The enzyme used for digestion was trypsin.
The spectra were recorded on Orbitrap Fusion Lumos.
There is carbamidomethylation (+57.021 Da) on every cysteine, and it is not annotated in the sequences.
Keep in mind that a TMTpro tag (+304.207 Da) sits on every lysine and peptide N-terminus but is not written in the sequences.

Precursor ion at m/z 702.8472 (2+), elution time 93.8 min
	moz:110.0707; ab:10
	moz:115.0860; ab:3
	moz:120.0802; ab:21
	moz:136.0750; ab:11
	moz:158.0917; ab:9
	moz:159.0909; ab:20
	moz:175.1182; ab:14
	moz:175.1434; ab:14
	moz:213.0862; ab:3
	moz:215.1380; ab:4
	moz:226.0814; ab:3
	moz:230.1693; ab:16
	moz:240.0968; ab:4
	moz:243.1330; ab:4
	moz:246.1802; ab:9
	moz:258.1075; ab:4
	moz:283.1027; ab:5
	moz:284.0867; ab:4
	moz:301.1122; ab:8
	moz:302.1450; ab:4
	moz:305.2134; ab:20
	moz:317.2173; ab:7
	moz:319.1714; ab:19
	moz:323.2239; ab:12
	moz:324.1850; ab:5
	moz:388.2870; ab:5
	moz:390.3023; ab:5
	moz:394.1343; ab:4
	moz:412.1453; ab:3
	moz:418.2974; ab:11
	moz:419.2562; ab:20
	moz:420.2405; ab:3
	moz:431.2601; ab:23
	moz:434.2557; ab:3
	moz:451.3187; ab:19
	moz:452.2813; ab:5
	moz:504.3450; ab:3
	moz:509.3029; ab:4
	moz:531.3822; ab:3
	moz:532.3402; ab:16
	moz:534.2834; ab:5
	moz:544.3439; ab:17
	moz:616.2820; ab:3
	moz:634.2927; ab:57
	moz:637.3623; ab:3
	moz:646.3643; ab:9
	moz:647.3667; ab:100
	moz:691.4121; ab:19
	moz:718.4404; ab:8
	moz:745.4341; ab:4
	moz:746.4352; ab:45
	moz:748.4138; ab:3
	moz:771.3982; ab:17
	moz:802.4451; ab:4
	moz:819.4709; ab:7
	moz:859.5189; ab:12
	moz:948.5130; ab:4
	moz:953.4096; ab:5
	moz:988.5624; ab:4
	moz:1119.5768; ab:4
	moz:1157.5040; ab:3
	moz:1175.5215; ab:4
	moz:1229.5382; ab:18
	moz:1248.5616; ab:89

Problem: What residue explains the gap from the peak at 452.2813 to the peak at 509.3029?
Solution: They sit 57.0216 apart, and that matches glycine (G) (residue mass 57.0215).

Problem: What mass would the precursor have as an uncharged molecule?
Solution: (m/z − 1.00728) × 2 = 1403.680 Da.

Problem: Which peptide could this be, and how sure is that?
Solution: {"FGFDWESGR": "99%"}

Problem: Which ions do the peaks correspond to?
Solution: 175.12 (y1); 319.17 (y3); 634.29 (y5); 953.41 (y8); 452.28 (b1); 509.30 (b2); 771.40 (b4); 158.09 (y1-NH3); 302.15 (y3-NH3); 616.28 (y5-H2O); 120.08 (imm. F); 159.09 (imm. W); 305.21 (cleaved tag)

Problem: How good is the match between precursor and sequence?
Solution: Theoretical m/z = 702.8470, thus error = +0.3 ppm.

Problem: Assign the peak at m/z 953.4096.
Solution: That peak, m/z 953.4096, is y8: the last 8 residues (GFDWESGR), charge 1+.

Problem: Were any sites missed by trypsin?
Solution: Zero.